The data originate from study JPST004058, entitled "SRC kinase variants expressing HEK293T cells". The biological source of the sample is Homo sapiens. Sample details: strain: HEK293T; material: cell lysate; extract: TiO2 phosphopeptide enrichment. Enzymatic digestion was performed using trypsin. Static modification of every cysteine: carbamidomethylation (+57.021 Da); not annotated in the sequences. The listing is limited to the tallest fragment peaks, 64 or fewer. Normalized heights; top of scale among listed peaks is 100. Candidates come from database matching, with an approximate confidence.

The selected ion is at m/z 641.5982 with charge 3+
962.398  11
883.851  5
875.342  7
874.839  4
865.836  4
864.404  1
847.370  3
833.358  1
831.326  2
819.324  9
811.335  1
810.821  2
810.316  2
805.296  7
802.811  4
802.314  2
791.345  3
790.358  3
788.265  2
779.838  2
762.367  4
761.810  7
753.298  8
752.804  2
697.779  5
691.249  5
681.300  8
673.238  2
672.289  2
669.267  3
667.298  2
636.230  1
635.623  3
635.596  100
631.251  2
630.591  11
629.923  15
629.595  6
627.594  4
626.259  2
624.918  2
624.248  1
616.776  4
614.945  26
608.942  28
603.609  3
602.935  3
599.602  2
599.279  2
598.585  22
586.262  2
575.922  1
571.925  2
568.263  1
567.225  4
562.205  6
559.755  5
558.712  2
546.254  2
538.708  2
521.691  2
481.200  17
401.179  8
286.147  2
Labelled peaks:
286.147 b2
401.179 b3
481.200 y7^2
538.708 y8^2
558.712 y9-17^2
559.755 b10^2
562.205 y4
567.225 y9^2
586.262 b5
598.585 y15^3
608.942 precursor-98^3
616.776 b11^2
626.259 b6-17
635.596 precursor-18^3
669.267 y11^2
672.289 b12-18^2
673.238 y5-18
681.300 b12^2
691.249 y5
697.779 y12^2
752.804 y13-18^2
753.298 y13-17^2
761.810 y13^2
788.265 y6-17
790.358 b7
802.811 b13^2
805.296 y6
810.316 y14-18^2
810.821 y14-17^2
819.324 y14^2
831.326 b14^2
847.370 b8
865.836 b15-18^2
874.839 b15^2
875.342 b15^2 iso1
962.398 b9
Plausible peptides: {"ERDQGGFGDRNEY[Phospho]GSR": "99%"}
Elemental formula: C74H112N27O32P
Calculated monoisotopic mass: 1921.7704 Da
Explained intensity: 74%
Bond coverage: 14 of 15
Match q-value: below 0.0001
From protein: Far upstream element-binding protein 2 (KHSRP, Q92945)
Residues: 305-320
Residues whose order the peaks leave open: G6-F7